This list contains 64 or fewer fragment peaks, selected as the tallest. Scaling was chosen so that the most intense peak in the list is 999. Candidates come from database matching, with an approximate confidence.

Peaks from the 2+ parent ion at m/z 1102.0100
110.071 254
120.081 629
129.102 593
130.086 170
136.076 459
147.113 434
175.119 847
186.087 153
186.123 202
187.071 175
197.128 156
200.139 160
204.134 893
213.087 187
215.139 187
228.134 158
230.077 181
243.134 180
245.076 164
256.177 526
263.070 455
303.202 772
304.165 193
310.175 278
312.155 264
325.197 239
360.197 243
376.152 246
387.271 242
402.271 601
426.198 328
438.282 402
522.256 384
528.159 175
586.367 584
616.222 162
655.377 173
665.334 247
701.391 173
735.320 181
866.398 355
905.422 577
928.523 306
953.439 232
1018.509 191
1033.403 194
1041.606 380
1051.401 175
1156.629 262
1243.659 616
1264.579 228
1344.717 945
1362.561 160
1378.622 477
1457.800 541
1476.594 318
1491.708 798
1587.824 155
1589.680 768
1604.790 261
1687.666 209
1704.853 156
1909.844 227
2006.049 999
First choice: ADEDDAELTSDINLDLLNAR 90%
Modified residues: none; Calculated mass: 2202.0288 Da; Error: -10.6 ppm; Intensity explained: 23%; Cleavages seen: 11 of 19; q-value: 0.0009; Source protein: Exosome RNA helicase MTR4 (LOC126911517, A0A2H1V9T2); Position in protein: 63-82; Measured neutral mass: 2202.005 Da; Residues the ladder does not order: A1-D2, E3-E7, N13-L14, N18-A19
Annotated peaks:
- y1 +R, 175.12
- y3 +NA, 360.20
- y5 +LL, 586.37
- y6 +D, 701.39
- y8 +NL, 928.52
- y9 +I, 1041.61
- y10 +D, 1156.63
- y11 +S, 1243.66
- y12 +T, 1344.72
- y13 +L, 1457.80
- b2 +AD, 187.07
- b5-H2O, 528.16

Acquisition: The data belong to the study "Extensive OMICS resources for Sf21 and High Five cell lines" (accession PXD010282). The study's record names Spodoptera frugiperda and Trichoplusia ni. Conditions of this sample: strain: Sf21; material: cells; extract: tryptic peptides, high pH reversed-phase prefractionated; method: MaxQuant Andromeda peak list, HCD FTMS. Digestion was done with trypsin. Fragments with a clear isotope pattern were recalculated as singly charged ions.